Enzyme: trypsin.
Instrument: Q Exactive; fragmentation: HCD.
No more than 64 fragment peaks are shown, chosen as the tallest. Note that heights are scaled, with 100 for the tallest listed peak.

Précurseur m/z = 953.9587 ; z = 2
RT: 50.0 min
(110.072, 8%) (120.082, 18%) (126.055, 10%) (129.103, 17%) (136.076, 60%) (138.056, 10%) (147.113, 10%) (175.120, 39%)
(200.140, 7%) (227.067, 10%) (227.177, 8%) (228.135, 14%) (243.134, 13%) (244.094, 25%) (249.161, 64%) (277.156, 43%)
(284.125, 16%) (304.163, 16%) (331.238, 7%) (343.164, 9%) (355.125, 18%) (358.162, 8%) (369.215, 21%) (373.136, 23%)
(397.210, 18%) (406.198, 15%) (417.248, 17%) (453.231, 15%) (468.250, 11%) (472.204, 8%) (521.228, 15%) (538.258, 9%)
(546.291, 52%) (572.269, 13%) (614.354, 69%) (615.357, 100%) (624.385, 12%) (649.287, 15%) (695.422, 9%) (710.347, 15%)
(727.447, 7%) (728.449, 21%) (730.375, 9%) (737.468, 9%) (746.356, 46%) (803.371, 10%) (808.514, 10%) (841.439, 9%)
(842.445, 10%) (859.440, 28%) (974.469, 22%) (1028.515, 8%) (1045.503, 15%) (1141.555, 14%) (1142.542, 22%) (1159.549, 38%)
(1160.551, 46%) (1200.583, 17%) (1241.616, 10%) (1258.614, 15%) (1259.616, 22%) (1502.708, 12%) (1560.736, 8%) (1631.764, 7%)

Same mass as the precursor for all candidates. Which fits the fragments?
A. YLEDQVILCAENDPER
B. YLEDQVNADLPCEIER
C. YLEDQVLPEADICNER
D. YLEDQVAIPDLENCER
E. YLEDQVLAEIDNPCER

B. Matched b and y fragment ions: 8 for A, 14 for B, 8 for C, 8 for D and 8 for E.

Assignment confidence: 90%
Ion assignments:
imm Y	136.076
y1	175.120
a2	249.161
b2	277.156
y2	304.163
DQV internal	343.164
EDQ-H2O internal	355.125
LED internal	358.162
EDQ internal	373.136
ADLP internal	397.210
b3	406.198
y3	417.248
EDQV internal	472.204
b4	521.228
y4	546.291
b5	649.287
y6	746.356
y7	859.440
y8	974.469
y9	1045.503
y10	1159.549
y10 isotope	1160.551
b11	1258.614
b11 isotope	1259.616